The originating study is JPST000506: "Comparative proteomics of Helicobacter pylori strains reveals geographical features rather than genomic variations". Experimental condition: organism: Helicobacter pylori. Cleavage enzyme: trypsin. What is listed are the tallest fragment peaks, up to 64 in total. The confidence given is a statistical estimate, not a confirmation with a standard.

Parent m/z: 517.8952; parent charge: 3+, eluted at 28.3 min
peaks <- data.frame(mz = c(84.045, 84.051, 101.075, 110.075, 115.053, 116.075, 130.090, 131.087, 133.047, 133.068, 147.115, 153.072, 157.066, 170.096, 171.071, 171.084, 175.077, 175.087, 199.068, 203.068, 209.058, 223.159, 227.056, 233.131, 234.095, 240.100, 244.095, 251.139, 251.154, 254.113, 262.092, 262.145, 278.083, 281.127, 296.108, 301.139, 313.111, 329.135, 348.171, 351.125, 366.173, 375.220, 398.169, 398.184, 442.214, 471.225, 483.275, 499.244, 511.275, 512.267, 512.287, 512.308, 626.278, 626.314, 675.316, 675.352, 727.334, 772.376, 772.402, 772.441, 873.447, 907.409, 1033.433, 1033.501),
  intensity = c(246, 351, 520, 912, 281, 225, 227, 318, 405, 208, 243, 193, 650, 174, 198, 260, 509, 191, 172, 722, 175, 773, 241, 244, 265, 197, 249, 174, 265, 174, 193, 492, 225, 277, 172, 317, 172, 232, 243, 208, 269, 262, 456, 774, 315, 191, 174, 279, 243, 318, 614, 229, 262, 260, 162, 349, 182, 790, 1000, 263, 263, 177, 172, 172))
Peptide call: SDQSTC[Carbamidomethyl]TPYHIDK - secure
Error: -2.2 ppm; Matched intensity: 23%; Cleavages seen: 9 of 12; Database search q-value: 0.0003; Precursor neutral mass: 1550.664 Da; Residues the ladder does not order: S1-D2, Q3-T5
Ions assigned: 84.045 = imm(Q-NH3), 147.115 = y1, 203.068 = b2, 262.145 = y2, 313.111 = b3-H2O, 375.220 = y3, 512.287 = y4, 675.316 = y11++, 675.352 = y5, 772.402 = y6, 873.447 = y7, 1033.501 = y8